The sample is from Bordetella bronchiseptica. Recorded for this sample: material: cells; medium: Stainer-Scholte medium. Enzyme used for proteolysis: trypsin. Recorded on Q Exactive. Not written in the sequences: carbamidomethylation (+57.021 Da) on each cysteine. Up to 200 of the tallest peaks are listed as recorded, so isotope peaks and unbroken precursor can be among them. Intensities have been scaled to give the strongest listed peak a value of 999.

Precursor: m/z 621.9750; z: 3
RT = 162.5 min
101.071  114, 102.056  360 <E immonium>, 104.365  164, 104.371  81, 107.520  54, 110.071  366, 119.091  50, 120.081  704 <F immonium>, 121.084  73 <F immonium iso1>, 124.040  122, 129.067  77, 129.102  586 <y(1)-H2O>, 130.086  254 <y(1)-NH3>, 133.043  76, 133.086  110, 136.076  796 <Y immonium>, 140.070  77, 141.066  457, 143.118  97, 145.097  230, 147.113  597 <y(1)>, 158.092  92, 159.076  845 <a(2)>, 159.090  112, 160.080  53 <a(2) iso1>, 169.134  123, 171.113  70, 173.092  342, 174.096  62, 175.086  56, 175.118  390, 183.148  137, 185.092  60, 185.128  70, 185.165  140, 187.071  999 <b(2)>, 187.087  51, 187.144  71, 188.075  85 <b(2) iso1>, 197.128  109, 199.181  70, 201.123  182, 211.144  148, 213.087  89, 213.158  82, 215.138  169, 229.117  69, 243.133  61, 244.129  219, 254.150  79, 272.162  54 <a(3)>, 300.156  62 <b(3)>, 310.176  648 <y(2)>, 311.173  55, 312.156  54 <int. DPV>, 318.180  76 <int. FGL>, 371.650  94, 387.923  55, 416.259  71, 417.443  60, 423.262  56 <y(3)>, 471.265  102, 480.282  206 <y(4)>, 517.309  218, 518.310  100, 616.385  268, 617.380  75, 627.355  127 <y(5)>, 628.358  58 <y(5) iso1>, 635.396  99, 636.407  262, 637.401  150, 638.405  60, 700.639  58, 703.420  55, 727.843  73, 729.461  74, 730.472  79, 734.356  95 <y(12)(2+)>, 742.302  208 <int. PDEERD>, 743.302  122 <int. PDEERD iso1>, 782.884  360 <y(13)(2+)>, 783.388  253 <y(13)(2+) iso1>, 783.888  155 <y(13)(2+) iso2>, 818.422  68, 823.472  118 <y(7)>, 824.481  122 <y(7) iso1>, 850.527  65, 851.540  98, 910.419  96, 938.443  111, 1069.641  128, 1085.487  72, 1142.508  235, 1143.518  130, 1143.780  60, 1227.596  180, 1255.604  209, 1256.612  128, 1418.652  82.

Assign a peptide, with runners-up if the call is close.
1. GELPDEERDPVFGLYK (confident, 99%)